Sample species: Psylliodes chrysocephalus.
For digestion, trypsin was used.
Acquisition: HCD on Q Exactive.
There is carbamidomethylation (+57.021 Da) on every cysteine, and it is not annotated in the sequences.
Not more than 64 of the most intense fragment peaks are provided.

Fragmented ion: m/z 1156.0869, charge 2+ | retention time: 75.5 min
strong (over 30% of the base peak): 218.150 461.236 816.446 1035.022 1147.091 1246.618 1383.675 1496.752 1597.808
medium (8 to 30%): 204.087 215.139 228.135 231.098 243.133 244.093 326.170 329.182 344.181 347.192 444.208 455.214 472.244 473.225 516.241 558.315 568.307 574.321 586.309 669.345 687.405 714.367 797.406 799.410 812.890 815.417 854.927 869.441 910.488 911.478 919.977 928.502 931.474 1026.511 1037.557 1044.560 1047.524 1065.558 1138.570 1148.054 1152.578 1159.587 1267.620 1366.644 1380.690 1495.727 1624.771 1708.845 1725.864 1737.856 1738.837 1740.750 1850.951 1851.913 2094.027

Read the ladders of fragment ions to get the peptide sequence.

For the precursor at m/z 1156.0869 in charge state 2+, the neutral mass is 2310.159 Da.

Here is the y series, read from the C-terminus and starting from water plus a proton (19.018):
y2 218.150: +199.132 = possibly A + K (order not shown)
y3 347.192: +129.042 = E
y4 461.236: +114.044 = N
y5 574.321: +113.085 = L/I
y6 687.405: +113.084 = L/I
y7 816.446: +129.041 = E
y8 931.474: +115.028 = D
y9 1044.560: +113.086 = L/I
y10 1159.587: +115.027 = D
y11 1246.618: +87.031 = S
y12 1383.675: +137.057 = H
y13 1496.752: +113.077 = L/I
y14 1597.808: +101.056 = T
y15 1725.864: +128.056 = Q
Delta (MH+ - last y): 585.30 = an unresolved gap

b series, read from the N-terminus, beginning at a proton (1.007):
b2 243.133: +242.126 = possibly E + L/I, or K + N (order not shown)
b3 344.181: +101.048 = T
b4 473.225: +129.044 = E
b5 586.309: +113.084 = L/I
b6 714.367: +128.058 = Q
b7 815.417: +101.050 = T
b8 928.502: +113.085 = L/I
b9 1065.558: +137.056 = H
b11 1267.620: +202.062 = possibly A + M, or D + S (order not shown)
b12 1380.690: +113.070 = L/I
b13 1495.727: +115.037 = D
b14 1624.771: +129.044 = E
b15 1737.856: +113.085 = L/I
b16 1850.951: +113.095 = L/I
b18 2094.027: +243.076 = possibly D + Q, or E + N (order not shown)
Mass difference, last b ion to MH+ minus H2O: 199.13 = possibly A + K (order not shown)

So far the sequence reads (242.126 Da)TELQTLHSDLDELLNE(199.132 Da), with masses in place of the unread parts. L is written for L/I.

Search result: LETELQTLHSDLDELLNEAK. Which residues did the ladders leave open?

242.126 Da is LE, whose residues add up to 242.127.
199.132 Da is AK, whose residues add up to 199.132.
Calculated mass 2310.159 Da; observed 2310.159 Da.

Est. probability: 99%
Labelled peaks: 1383.675 -> y12+, 1246.618 -> y11+, 461.236 -> y4+, 1496.752 -> y13+, 1147.091 -> precursor-H2O++, 1597.808 -> y14+, 218.150 -> y2+, 816.446 -> y7+, 1035.022 -> y18++, 1065.558 -> b9+, 574.321 -> y5+, 473.225 -> b4+, 1737.856 -> b15+, 1850.951 -> b16+, 919.977 -> y16++, 344.181 -> b3+, 1495.727 -> b13+, 1624.771 -> b14+, 586.309 -> b5+, 687.405 -> y6+, 812.890 -> b14++, 243.133 -> b2+, 455.214 -> b4-H2O+, 797.406 -> b7-H2O+, 228.135 -> internal LN, 1159.587 -> y10+, 347.192 -> y3+, 1044.560 -> y9+, 329.182 -> y3-H2O+, 815.417 -> b7+, 1725.864 -> y15+, 1708.845 -> y15-NH3+, 1047.524 -> b18++, 1380.690 -> b12+, 931.474 -> y8+, 910.488 -> b8-H2O+, 558.315 -> a5+, 2094.027 -> b18+, 1267.620 -> b11+, 231.098 -> internal ET, 244.093 -> internal NE, 444.208 -> y4-NH3+, 714.367 -> b6+, 854.927 -> y15-NH3++, 799.410 -> y14++, 326.170 -> b3-H2O+, 928.502 -> b8+, 911.478 -> b8-NH3+, 1037.557 -> a9+, 215.139 -> a2+, 869.441 -> b15++, 472.244 -> internal TELQ, 1026.511 -> y18-NH3++, 1366.644 -> y12-NH3+